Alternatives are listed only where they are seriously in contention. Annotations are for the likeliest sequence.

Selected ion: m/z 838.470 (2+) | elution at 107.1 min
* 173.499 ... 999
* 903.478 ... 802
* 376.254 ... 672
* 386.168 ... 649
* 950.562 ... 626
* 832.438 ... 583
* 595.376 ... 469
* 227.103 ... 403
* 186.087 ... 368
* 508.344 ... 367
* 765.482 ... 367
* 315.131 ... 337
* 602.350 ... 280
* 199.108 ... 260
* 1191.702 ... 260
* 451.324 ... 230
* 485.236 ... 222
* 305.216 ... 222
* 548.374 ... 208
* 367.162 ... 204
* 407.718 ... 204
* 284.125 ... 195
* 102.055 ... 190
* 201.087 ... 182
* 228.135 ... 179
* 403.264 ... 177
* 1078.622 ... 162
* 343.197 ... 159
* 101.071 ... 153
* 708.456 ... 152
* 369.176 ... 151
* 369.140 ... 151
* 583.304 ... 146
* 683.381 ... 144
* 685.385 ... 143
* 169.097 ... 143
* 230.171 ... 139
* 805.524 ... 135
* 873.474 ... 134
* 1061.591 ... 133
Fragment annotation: 451.324 y1 +K[+304.2071], 508.344 y2 +G, 595.376 y3 +S, 708.456 y4 +L, 765.482 y5 +G, 950.562 y7 +GQ, 1078.622 y8 +Q, 1191.702 y9 +L, 186.087 b2 +NA, 315.131 b3 +E, 386.168 b4 +A, 485.236 b5 +V, 1061.591 y8-17, 369.140 b4-17, 101.071 imm. Q, 102.055 imm. E, 305.216 cleaved tag
First choice: NAEAVLQGQGLSGK[+304.2071] (confident, 99%)
Modifications: a TMTpro tag on K14 | Theoretical neutral mass: 1674.9225 Da | Share of listed intensity explained: 43% | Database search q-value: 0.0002 | Source protein: Protein flightless-1 homolog (Flii, Q9JJ28) | Position in protein: 849-862 | Observed mass: 1674.925 Da | Residues the ladder does not order: N1-A2, G8-Q9

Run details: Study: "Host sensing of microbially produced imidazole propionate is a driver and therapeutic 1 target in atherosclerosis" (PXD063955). Material from Mus musculus was analysed. Digestion of the proteins employed trypsin. Spectra from Orbitrap Fusion, fragmentation method HCD.